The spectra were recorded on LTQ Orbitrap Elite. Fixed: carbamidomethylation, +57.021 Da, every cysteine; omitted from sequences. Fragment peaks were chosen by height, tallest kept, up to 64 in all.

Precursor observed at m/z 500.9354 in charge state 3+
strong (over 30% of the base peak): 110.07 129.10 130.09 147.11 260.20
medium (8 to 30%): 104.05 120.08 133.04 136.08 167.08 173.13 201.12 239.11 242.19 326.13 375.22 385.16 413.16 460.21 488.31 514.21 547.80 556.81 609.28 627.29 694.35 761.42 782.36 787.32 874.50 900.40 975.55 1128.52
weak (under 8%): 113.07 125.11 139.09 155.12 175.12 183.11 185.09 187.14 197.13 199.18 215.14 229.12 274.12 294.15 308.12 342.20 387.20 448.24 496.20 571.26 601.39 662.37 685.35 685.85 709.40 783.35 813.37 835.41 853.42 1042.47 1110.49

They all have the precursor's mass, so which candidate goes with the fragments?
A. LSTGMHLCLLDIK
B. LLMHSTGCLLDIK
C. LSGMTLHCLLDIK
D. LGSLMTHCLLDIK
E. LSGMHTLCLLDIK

E
The number of matched b and y ions is 11 for A, 8 for B, 10 for C, 8 for D and 13 for E.

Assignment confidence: secure, 99%
What each peak is: 147.11 (y1) | 260.20 (y2) | 375.22 (y3) | 488.31 (y4) | 601.39 (y5) | 761.42 (y6) | 874.50 (y7) | 975.55 (y8) | 556.81 (y9++) | 694.35 (y12++) | 201.12 (b2) | 627.29 (b6) | 900.40 (b8) | 129.10 (y1-H2O) | 130.09 (y1-NH3) | 242.19 (y2-H2O) | 547.80 (y9-H2O++) | 685.35 (y12-H2O++) | 685.85 (y12-NH3++) | 183.11 (b2-H2O) | 609.28 (b6-H2O) | 173.13 (a2) | 187.14 (int. TL-CO) | 197.13 (int. TL-H2O) | 215.14 (int. TL) | 229.12 (int. LD) | 239.11 (int. HT) | 274.12 (int. LC) | 326.13 (int. GMH) | 342.20 (int. LLD) | 387.20 (int. LCL) | 413.16 (int. SGMH) | 104.05 (immonium M) | 110.07 (immonium H) | 133.04 (immonium C(cam))